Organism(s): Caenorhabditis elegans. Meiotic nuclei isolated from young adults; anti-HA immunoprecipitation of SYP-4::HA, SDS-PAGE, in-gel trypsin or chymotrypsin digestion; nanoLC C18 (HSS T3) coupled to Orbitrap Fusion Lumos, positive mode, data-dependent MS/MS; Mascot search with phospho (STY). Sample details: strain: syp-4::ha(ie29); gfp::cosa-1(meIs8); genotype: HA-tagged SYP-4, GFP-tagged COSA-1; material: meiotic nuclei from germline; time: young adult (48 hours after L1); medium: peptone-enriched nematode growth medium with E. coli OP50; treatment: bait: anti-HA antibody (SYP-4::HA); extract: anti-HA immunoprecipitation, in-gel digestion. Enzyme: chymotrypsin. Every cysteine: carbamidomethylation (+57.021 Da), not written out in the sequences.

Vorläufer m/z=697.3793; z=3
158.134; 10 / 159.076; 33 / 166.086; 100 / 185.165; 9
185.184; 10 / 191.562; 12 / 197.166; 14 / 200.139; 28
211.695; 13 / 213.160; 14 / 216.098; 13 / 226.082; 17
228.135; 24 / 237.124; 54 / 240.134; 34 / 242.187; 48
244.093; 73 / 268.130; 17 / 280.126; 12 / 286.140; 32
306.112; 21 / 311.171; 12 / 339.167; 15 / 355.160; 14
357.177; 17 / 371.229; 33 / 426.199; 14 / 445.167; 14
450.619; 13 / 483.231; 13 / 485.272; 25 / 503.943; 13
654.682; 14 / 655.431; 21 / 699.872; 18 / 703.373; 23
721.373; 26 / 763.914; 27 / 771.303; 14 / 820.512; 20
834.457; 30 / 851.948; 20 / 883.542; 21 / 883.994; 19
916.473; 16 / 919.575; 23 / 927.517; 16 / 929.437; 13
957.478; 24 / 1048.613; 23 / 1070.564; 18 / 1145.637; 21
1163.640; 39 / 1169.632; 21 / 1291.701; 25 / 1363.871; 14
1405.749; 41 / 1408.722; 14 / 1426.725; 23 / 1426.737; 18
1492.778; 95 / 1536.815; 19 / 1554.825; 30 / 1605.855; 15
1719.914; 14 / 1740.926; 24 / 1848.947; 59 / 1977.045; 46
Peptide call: IKENLSNQDEVRKIVSAF - confident, 99%
Molecular formula: C91H152N26O30 | Explained intensity: 68% | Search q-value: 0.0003
Peaks accounted for:
* 159.076 = SA internal
* 166.086 = y1
* 185.165 = IV-CO internal
* 200.139 = NL-CO internal
* 213.160 = IV internal
* 216.098 = EN-CO internal
* 226.082 = EN-H2O internal
* 228.135 = NL internal
* 237.124 = y2
* 242.187 = b2
* 244.093 = EN internal
* 339.167 = ENL-H2O internal
* 357.177 = ENL internal
* 371.229 = b3
* 445.167 = SNQD internal
* 485.272 = b4
* 703.373 = y12++
* 820.512 = y7
* 834.457 = b14++
* 851.948 = y15-NH3++
* 883.994 = b15++
* 916.473 = y16-NH3++
* 919.575 = y8
* 927.517 = b16++
* 1048.613 = y9
* 1145.637 = y10-H2O
* 1163.640 = y10
* 1291.701 = y11
* 1405.749 = y12
* 1408.722 = b12-H2O
* 1426.725 = b12
* 1492.778 = y13
* 1536.815 = b13-H2O
* 1554.825 = b13
* 1605.855 = y14
* 1719.914 = y15
* 1848.947 = y16
* 1977.045 = y17